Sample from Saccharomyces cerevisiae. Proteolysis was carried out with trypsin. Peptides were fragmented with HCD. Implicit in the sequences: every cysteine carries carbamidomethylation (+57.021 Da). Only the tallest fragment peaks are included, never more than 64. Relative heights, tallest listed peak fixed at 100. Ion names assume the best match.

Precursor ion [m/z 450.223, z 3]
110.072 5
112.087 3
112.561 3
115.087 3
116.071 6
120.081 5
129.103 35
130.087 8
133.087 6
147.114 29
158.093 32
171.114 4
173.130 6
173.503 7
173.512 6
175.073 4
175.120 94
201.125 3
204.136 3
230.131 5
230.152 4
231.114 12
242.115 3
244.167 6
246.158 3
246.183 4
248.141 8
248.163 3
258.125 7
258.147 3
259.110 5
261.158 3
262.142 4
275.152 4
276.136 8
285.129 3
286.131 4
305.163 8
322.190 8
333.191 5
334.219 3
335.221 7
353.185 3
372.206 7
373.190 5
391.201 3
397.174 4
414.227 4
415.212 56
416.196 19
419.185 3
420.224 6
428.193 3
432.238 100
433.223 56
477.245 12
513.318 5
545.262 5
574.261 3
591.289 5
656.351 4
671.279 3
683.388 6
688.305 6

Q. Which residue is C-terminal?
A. Arginine, symbol R.

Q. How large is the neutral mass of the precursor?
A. 1347.647 Da, the result of (m/z minus 1.00728) times 3.

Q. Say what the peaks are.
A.
175.120 → y1
158.093 → y1-NH3
477.245 → y5
688.305 → y7-NH3
420.224 → y4
333.191 → y3
591.289 → y6
545.262 → b5
230.152 → b2
246.158 → y2
112.087 → R-NH3 immonium
574.261 → y6-NH3

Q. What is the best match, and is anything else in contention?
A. TKDAEVNNGSSAR
Probability: 99%

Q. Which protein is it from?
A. Heat shock protein STI1 (STI1, P15705), residues 492 to 504.